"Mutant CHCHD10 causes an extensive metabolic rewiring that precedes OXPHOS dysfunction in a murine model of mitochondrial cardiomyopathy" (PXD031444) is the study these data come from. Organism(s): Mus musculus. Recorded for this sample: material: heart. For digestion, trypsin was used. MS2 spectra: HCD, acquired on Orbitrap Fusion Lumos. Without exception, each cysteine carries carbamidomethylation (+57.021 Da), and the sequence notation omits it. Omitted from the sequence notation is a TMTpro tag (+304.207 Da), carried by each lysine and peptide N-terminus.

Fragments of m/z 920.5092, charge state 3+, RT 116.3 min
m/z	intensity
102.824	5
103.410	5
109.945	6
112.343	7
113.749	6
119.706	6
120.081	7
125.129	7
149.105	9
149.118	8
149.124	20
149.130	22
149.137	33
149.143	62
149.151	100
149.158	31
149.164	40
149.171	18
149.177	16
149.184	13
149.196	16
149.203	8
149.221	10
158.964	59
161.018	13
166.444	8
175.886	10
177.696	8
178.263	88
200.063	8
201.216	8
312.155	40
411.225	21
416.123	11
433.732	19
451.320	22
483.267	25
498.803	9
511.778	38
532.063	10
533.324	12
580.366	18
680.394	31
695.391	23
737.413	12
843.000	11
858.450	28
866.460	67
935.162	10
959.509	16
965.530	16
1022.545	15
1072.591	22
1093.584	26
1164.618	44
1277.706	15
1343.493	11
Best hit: DLFGEVGAALPVDVLTYDEK
Estimated probability: 99%
Formula: C114[13C]14H201N23[15N]4O39
Calculated monoisotopic mass: 2758.4926 Da
Precursor error: +4.8 ppm
Intensity explained: 35%
Backbone bonds with an ion: 15 of 19
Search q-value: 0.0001
Species: Mus musculus
Order not shown by the fragments: D1-L2, P11-V14
Explained peaks: 451.320 y1; 580.366 y2; 695.391 y3; 858.450 y4; 959.509 y5; 1072.591 y6; 533.324 b2; 680.394 b3; 737.413 b4; 866.460 b5; 965.530 b6; 1022.545 b7; 1093.584 b8; 1164.618 b9; 1277.706 b10; 312.155 internal-PVD; 411.225 internal-PVDV; 120.081 imm(F)